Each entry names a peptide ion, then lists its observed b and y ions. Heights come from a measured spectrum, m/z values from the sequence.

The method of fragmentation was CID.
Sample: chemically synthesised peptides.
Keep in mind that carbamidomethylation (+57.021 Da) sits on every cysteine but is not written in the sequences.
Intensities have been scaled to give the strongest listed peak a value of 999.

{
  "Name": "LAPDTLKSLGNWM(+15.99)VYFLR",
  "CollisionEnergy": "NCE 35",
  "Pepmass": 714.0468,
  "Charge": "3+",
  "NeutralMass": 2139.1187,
  "ms2": [[218.139,4,"y3 2+"],[282.181,22,"b3"],[288.203,129,"y2"],[349.205,12,"y5 2+"],[370.221,4,"b7 2+"],[397.208,18,"b4"],[413.737,3,"b8 2+"],[422.723,162,"y6 2+"],[435.271,528,"y3"],[470.279,39,"b9 2+"],[498.256,82,"b5"],[515.763,759,"y7 2+"],[555.811,140,"b11 2+"],[572.784,393,"y8 2+"],[598.335,999,"y4"],[601.295,652,"y9 2+"],[611.340,236,"b6"],[648.851,226,"b12 2+"],[657.837,167,"y10 2+"],[697.403,859,"y5"],[701.353,299,"y11 2+"],[722.369,93,"b13 2+"],[739.435,69,"b7"],[765.400,466,"y12 2+"],[771.903,561,"b14 2+"],[821.942,355,"y13 2+"],[826.467,77,"b8"],[844.439,635,"y6"],[872.466,642,"y14 2+"],[926.969,226,"b16 2+"],[929.980,441,"y15 2+"],[939.551,321,"b9"],[983.511,277,"b17 2+"],[996.572,192,"b10"],[1014.025,226,"y17 2+"],[1030.518,137,"y7"],[1110.615,193,"b11"],[1144.561,46,"y8"],[1201.582,97,"y9"],[1296.695,37,"b12"],[1314.666,11,"y10"],[1401.698,10,"y11"],[1443.730,1,"b13"],[1542.798,1,"b14"]]
}

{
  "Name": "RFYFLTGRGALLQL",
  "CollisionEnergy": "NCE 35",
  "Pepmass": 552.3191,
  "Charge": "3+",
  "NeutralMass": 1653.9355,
  "ms2": [[234.124,1,"b3 2+"],[260.160,35,"y2"],[304.177,1,"b2"],[364.200,12,"b5 2+"],[373.245,33,"y3"],[414.724,26,"b6 2+"],[464.782,14,"y9 2+"],[486.329,29,"y4"],[521.285,29,"b8 2+"],[521.324,29,"y10 2+"],[557.366,1,"y5"],[585.314,89,"b10 2+"],[614.309,14,"b4"],[614.387,14,"y6"],[641.856,257,"b11 2+"],[676.390,1,"y12 2+"],[698.398,347,"b12 2+"],[727.393,14,"b5"],[749.924,1,"y13 2+"],[762.428,999,"b13 2+"],[770.488,2,"y7"],[827.510,6,"y8"],[828.440,7,"b6"],[885.462,1,"b7"],[928.557,3,"y9"],[1041.563,1,"b8"],[1041.641,1,"y10"]]
}

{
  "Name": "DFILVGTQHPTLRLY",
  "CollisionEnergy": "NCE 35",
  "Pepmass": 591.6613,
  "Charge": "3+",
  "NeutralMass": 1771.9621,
  "ms2": [[182.081,2,"y1"],[226.137,1,"y3 2+"],[263.103,252,"b2"],[295.165,3,"y2"],[333.203,1,"y5 2+"],[376.187,341,"b3"],[381.729,23,"y6 2+"],[450.259,78,"y7 2+"],[451.266,20,"y3"],[489.271,401,"b4"],[506.267,48,"b9 2+"],[514.288,55,"y8 2+"],[554.793,3,"b10 2+"],[564.812,230,"y9 2+"],[593.322,1,"y10 2+"],[605.317,1,"b11 2+"],[642.857,684,"y11 2+"],[645.361,60,"b6"],[661.859,1,"b12 2+"],[665.398,15,"y5"],[699.399,879,"y12 2+"],[755.941,999,"y13 2+"],[762.451,288,"y6"],[796.451,4,"b14 2+"],[829.475,2,"y14 2+"],[874.467,11,"b8"],[899.510,37,"y7"],[1011.526,4,"b9"],[1027.568,1,"y8"],[1128.616,1,"y9"],[1185.637,1,"y10"]]
}

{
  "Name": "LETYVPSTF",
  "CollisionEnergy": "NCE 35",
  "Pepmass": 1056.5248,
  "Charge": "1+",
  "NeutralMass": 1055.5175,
  "ms2": [[344.182,7,"b3"],[451.219,999,"y4"],[507.245,39,"b4"],[550.287,75,"y5"],[606.313,279,"b5"],[703.366,8,"b6"],[713.350,15,"y6"],[790.398,50,"b7"],[814.398,20,"y7"],[891.446,189,"b8"],[943.441,2,"y8"]]
}

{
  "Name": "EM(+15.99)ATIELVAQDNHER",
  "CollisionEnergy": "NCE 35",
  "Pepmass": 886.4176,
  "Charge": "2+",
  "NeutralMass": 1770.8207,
  "ms2": [[304.162,8,"y2"],[348.122,26,"b3"],[435.197,14,"y7 2+"],[441.220,31,"y3"],[449.170,29,"b4"],[541.273,18,"y9 2+"],[555.263,108,"y4"],[562.254,28,"b5"],[605.794,65,"y10 2+"],[662.336,16,"y11 2+"],[670.290,202,"y5"],[691.297,25,"b6"],[712.860,127,"y12 2+"],[734.840,85,"b13 2+"],[798.349,481,"y6"],[799.362,71,"b14 2+"],[804.381,73,"b7"],[821.896,215,"y14 2+"],[869.386,999,"y7"],[903.449,142,"b8"],[968.454,506,"y8"],[974.486,101,"b9"],[1081.538,497,"y9"],[1102.545,18,"b10"],[1210.581,410,"y10"],[1323.665,52,"y11"],[1424.713,37,"y12"],[1495.750,27,"y13"],[1597.716,82,"b14"]]
}

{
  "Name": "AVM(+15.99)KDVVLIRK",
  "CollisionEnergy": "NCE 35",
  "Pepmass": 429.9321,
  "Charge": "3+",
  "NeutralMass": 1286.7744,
  "ms2": [[147.113,18,"y1"],[171.113,140,"b2"],[208.653,28,"y3 2+"],[265.195,267,"y4 2+"],[281.139,12,"b5 2+"],[303.214,66,"y2"],[314.729,172,"y5 2+"],[318.148,49,"b3"],[330.673,78,"b6 2+"],[364.263,459,"y6 2+"],[380.207,95,"b7 2+"],[416.298,492,"y3"],[421.777,35,"y7 2+"],[436.749,2,"b8 2+"],[446.243,19,"b4"],[485.824,126,"y8 2+"],[493.291,4,"b9 2+"],[529.382,999,"y4"],[559.342,893,"y9 2+"],[561.270,230,"b5"],[571.342,166,"b10 2+"],[608.876,57,"y10 2+"],[628.450,109,"y5"],[660.339,364,"b6"],[727.519,19,"y6"],[759.407,179,"b7"],[842.546,22,"y7"],[872.491,17,"b8"],[970.641,1,"y8"],[985.575,3,"b9"]]
}

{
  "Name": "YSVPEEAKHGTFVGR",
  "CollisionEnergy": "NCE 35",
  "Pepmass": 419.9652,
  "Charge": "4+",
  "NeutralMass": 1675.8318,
  "ms2": [[166.108,5,"y3 2+"],[175.119,10,"y1"],[232.140,49,"y2"],[239.642,14,"y4 2+"],[251.103,115,"b2"],[258.473,1,"y7 3+"],[290.166,3,"y5 2+"],[301.172,3,"y8 3+"],[324.851,56,"y9 3+"],[331.209,63,"y3"],[347.838,5,"b9 3+"],[350.171,11,"b3"],[366.845,9,"b10 3+"],[367.865,33,"y10 3+"],[387.206,40,"y7 2+"],[400.528,98,"b11 3+"],[443.230,999,"y12 3+"],[447.224,9,"b4"],[449.551,20,"b12 3+"],[451.254,10,"y8 2+"],[452.724,4,"b8 2+"],[476.253,753,"y13 3+"],[478.277,100,"y4"],[482.574,9,"b13 3+"],[486.772,45,"y9 2+"],[505.263,387,"y14 3+"],[521.254,36,"b9 2+"],[549.764,11,"b10 2+"],[551.294,28,"y10 2+"],[576.266,19,"b5"],[579.325,8,"y5"],[600.288,18,"b11 2+"],[615.815,19,"y11 2+"],[636.346,10,"y6"],[664.341,207,"y12 2+"],[705.309,11,"b6"],[757.392,1,"y14 2+"],[773.405,5,"y7"],[776.346,1,"b7"],[901.500,1,"y8"]]
}

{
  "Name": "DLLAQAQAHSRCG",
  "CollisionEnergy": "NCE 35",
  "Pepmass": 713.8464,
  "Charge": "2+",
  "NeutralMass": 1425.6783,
  "ms2": [[229.118,195,"b2"],[236.070,36,"y2"],[342.202,313,"b3"],[344.153,11,"y6 2+"],[392.171,206,"y3"],[408.182,24,"y7 2+"],[413.239,223,"b4"],[443.701,54,"y8 2+"],[479.203,862,"y4"],[507.730,149,"y9 2+"],[518.265,10,"b10 2+"],[541.298,151,"b5"],[543.249,675,"y10 2+"],[596.315,414,"b11 2+"],[599.791,565,"y11 2+"],[612.335,270,"b6"],[616.262,902,"y5"],[656.333,672,"y12 2+"],[676.330,531,"b12 2+"],[687.299,871,"y6"],[740.394,86,"b7"],[811.431,213,"b8"],[815.358,649,"y7"],[886.395,999,"y8"],[948.490,471,"b9"],[1014.453,605,"y9"],[1035.522,185,"b10"],[1085.490,461,"y10"],[1191.623,57,"b11"],[1198.575,54,"y11"]]
}